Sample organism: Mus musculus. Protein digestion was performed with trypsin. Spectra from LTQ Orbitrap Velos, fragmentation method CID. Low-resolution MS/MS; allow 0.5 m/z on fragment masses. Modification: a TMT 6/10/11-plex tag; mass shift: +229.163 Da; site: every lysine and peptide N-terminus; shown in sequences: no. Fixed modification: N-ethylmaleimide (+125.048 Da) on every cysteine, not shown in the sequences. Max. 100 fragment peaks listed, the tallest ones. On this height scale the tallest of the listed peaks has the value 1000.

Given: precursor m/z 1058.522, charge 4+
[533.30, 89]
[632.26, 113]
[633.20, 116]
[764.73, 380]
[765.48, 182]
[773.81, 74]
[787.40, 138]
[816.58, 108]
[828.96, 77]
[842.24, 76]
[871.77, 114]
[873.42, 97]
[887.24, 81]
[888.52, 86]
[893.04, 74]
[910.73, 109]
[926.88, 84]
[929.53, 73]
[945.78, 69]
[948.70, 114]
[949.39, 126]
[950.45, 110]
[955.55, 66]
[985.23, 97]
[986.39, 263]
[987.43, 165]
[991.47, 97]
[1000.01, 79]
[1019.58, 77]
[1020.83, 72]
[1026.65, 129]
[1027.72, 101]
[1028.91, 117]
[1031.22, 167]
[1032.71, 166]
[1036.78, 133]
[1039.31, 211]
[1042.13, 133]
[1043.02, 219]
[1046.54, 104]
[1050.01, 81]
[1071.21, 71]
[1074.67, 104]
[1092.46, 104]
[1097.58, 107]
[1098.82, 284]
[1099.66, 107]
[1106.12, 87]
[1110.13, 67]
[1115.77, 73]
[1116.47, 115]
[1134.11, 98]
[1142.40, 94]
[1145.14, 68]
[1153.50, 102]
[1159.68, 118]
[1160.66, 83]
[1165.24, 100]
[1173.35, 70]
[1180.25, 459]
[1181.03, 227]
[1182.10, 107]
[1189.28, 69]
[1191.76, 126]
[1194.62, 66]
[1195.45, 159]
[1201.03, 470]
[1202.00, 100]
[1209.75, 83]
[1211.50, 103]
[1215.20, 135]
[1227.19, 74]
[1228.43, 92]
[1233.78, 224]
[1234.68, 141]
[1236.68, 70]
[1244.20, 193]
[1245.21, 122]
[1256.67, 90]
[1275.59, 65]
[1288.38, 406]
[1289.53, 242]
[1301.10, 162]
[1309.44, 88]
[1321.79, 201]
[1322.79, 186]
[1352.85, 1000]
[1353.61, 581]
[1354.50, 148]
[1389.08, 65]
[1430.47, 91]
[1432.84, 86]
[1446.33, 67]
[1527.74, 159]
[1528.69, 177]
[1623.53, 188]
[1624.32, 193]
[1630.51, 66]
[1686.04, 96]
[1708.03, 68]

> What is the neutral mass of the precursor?
M = (m/z − 1.00728) × 4 = 4230.059 Da.

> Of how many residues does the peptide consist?
32 residues.

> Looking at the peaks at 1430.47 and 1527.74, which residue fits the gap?
The gap comes to 97.27. The residue that fits is proline (P), residue mass 97.05.

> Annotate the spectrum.
y(4) = 533.30, y(5) +V = 632.26, y(8) +PAW = 986.39, y(12) = 1430.47, y(13) +P = 1527.74, y(13)(2+) = 764.73, y(14)(2+) +E = 828.96, b(3) +NKD = 816.58, b(4) +G = 873.42, b(14)(2+) = 1042.13, b(16)(2+) +LY = 1180.25, b(18)(2+) +SE = 1288.38, b(19)(2+) +E = 1352.85, b(24)(2+) = 1623.53, b(5)-17 = 1019.58, y(8) iso1 = 987.43, y(13) iso1 = 1528.69

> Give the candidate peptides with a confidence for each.
NKDGYVQVEEYIADLYSEEPGEEEPAWVQTER 99%

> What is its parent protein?
Reticulocalbin-3 (Rcn3, Q8BH97), residues 215 to 246.

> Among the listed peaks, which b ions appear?
b3, b4, b14, b16, b18, b19 and b24.